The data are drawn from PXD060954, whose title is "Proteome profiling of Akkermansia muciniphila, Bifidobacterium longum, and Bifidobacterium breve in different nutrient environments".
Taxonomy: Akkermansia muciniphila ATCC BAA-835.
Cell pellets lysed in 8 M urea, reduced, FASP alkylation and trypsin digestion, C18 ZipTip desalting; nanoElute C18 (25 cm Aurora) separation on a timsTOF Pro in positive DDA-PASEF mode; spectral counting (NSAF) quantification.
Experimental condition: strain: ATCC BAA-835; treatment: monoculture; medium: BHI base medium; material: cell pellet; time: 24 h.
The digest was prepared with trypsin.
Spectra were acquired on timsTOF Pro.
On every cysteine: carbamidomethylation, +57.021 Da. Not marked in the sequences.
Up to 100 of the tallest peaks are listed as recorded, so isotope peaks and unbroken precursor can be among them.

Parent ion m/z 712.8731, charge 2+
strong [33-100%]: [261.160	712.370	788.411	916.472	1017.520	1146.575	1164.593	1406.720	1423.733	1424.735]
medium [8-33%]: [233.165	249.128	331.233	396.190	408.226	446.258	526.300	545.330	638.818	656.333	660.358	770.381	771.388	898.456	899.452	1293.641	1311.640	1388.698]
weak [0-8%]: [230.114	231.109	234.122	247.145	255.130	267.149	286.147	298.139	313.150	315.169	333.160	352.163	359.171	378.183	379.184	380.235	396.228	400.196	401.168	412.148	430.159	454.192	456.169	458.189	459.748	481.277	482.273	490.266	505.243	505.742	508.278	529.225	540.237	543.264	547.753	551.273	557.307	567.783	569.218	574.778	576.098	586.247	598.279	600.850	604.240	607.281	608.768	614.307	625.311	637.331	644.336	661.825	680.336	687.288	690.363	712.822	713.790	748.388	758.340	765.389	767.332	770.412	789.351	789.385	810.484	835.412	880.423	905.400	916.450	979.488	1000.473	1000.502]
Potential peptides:
* IFFTQQDVDALK (99%)
Mods: none
Chemical formula: C66H101N15O20
Calculated mass: 1423.7347 Da
Mass error: -2.2 ppm
Intensity explained: 63%
Bonds covered: 9 of 11
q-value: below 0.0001
From protein: Carboxyl-terminal protease (Amuc_1631, B2UM07)
Location: 83-94
Organism: Akkermansia muciniphila
Observed mass: 1423.732 Da
Annotated peaks:
* 230.11 = int TQ
* 233.17 = a2
* 261.16 = b2
* 331.23 = y3
* 378.18 = int FFT-H2O
* 380.24 = a3
* 396.19 = int FFT
* 401.17 = int DVDA
* 408.23 = b3
* 446.26 = y4
* 458.19 = int QDVD
* 505.24 = int FTQQ
* 545.33 = y5
* 637.33 = b5
* 656.33 = y11^2
* 660.36 = y6
* 765.39 = b6
* 770.41 = y7-H2O
* 788.41 = y7
* 880.42 = b7
* 898.46 = y8-H2O
* 899.45 = y8-NH3
* 916.47 = y8
* 979.49 = b8
* 1000.50 = y9-NH3
* 1017.52 = y9
* 1146.58 = y10-H2O
* 1164.59 = y10
* 1293.64 = y11-H2O
* 1311.64 = y11
* 1424.74 = prec